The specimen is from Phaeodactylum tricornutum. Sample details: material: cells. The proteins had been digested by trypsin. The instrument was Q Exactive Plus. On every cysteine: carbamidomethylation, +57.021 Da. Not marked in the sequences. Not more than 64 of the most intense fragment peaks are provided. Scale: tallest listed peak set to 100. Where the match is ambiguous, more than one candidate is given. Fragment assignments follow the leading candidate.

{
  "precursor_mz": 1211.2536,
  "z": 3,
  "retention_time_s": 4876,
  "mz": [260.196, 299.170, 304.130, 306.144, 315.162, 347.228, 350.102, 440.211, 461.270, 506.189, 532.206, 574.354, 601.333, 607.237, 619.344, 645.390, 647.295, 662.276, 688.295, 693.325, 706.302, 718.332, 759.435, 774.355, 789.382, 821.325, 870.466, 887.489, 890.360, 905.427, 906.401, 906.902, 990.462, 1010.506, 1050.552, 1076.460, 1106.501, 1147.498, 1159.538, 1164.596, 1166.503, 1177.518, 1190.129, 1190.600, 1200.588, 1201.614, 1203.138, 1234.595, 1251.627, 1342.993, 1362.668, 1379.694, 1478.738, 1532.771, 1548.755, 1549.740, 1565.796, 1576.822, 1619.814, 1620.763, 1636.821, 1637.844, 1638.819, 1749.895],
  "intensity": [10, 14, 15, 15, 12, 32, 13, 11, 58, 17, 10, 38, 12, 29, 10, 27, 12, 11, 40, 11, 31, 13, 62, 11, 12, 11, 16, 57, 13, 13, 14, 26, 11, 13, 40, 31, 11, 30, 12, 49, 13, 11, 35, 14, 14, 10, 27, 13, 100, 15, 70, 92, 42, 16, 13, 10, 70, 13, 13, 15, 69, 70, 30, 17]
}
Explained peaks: 260.20 (y(2) +IK), 347.23 (y(3) +S), 461.27 (y(4) +N), 574.35 (y(5) +L), 645.39 (y(6) +A), 759.44 (y(7) +N), 887.49 (y(8) +Q), 1050.55 (y(9) +Y), 1164.60 (y(10) +N), 1251.63 (y(11) +S), 1379.69 (y(12) +Q), 1478.74 (y(13) +V), 1565.80 (y(14) +S), 1636.82 (y(15) +A), 1749.90 (y(16) +I), 1190.60 (y(23)++), 304.13 (b(3) +GVM[Oxidation]), 506.19 (b(5) +SD), 607.24 (b(6) +T), 706.30 (b(7) +V), 821.33 (b(8) +D), 870.47 (y(8)-NH3), 1234.60 (y(11)-NH3), 1548.76 (y(14)-NH3), 1619.81 (y(15)-NH3), 688.30 (b(7)-H2O), 890.36 (b(9)-H2O), 1076.46 (b(11)-H2O), 1147.50 (b(12)-H2O), 299.17 (int. VQA), 350.10 (int. M[Oxidation]SD)
Call: GVM[Oxidation]SDTVDSSVASSSSVQAAIASVQSNYQNALNSIK
Reliability: secure
Also possible: none close
Elemental formula: C149H247N43O60S
Theoretical neutral mass: 3630.7319 Da
Matched intensity: 65%
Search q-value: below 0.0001
Source protein: SAP domain-containing protein (PHATRDRAFT_43037, B7FQE7)
Order not shown by the fragments: G1-M3, S4-D5, S9-S13, S14-A20, I35-K36